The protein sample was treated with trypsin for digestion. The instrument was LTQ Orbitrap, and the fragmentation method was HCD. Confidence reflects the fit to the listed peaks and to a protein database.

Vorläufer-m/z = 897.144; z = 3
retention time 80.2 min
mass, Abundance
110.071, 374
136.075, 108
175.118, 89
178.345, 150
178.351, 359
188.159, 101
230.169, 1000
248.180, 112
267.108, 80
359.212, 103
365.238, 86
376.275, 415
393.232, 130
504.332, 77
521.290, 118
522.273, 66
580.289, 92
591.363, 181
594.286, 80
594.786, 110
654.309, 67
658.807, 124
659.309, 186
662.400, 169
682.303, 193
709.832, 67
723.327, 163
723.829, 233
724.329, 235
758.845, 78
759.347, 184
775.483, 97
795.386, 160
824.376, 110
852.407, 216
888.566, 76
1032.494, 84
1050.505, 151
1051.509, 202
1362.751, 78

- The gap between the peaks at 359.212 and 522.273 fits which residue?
  Peak-to-peak difference 163.061; matches tyrosine (Y), residue mass 163.063.

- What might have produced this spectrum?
  [TMT6plex]-EYC[Carbamidomethyl]LGPTHEEAITALIASQK[TMT6plex] (very high, 99%)

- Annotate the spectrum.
  230.169: tag ion | 376.275: y1 | 110.071: immonium H | 724.329: b10²⁺ 2nd isotope | 723.829: b10²⁺ isotope | 852.407: b5 | 682.303: b3 | 659.309: b9²⁺ isotope | 591.363: y3 | 662.400: y4 | 723.327: b10²⁺ | 795.386: b4 | 1050.505: b7 | 658.807: b9²⁺ | 594.786: b8²⁺ isotope | 136.075: immonium Y | 359.212: b1 | 775.483: y5 | 1032.494: b7-H2O | 594.286: b8²⁺ | 267.108: int. HE | 758.845: b11²⁺ | 504.332: y2 | 888.566: y6 | 654.309: a3 | 522.273: b2

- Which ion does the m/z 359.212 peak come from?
  m/z 359.212 = b1; the first residue (E), charge 1+.